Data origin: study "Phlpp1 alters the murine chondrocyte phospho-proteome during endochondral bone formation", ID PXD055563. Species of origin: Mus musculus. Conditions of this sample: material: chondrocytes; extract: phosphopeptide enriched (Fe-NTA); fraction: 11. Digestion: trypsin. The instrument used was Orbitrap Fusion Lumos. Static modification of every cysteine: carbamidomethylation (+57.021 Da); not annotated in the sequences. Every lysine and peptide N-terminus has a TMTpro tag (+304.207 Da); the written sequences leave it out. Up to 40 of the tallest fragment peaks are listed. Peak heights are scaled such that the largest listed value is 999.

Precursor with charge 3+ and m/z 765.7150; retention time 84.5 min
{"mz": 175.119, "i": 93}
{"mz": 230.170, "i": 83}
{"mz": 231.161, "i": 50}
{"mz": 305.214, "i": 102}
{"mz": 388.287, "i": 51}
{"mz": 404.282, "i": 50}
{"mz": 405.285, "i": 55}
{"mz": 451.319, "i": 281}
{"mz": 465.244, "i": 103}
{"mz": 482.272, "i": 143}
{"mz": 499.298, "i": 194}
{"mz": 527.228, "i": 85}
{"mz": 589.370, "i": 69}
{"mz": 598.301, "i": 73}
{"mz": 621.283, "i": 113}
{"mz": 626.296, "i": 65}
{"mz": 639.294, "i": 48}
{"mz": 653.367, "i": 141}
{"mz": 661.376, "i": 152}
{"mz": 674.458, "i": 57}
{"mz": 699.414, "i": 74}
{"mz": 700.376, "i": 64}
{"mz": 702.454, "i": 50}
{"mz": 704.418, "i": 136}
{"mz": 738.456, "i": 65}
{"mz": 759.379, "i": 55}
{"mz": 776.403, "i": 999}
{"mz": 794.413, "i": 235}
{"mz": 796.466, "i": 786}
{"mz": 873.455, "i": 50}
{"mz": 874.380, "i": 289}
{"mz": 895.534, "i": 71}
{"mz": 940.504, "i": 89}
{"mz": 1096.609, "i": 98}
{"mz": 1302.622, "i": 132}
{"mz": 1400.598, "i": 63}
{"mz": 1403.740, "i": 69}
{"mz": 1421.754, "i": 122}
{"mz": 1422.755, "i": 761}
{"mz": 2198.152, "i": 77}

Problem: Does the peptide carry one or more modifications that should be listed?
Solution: Yes. To report: phosphorylation on S3.

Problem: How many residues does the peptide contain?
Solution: 17 residues in total.

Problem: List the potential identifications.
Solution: RMS[+79.9663]DPPMSNVPTVPNLR
Reliability: 99%

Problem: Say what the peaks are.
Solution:
- y1, 175.12
- y4, 499.30
- y6, 699.41
- y7, 796.47
- y8, 895.53
- y10, 1096.61
- y13, 1421.75
- b1^2, 231.16
- b4, 874.38
- b9, 1400.60
- y4-17, 482.27
- y13-18, 1403.74
- b3-98, 661.38
- b4-98, 776.40
- b5-98, 873.46
- b9-98, 1302.62
- int PPMSN, 527.23
- int PPMSNV, 626.30
- intact tag, 305.21

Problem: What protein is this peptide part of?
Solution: SH3 domain-binding protein 2 (Sh3bp2, Q06649), residues 275 to 291.

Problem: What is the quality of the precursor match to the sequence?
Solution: Since the calculated m/z is 765.7152, the error works out to -0.2 ppm.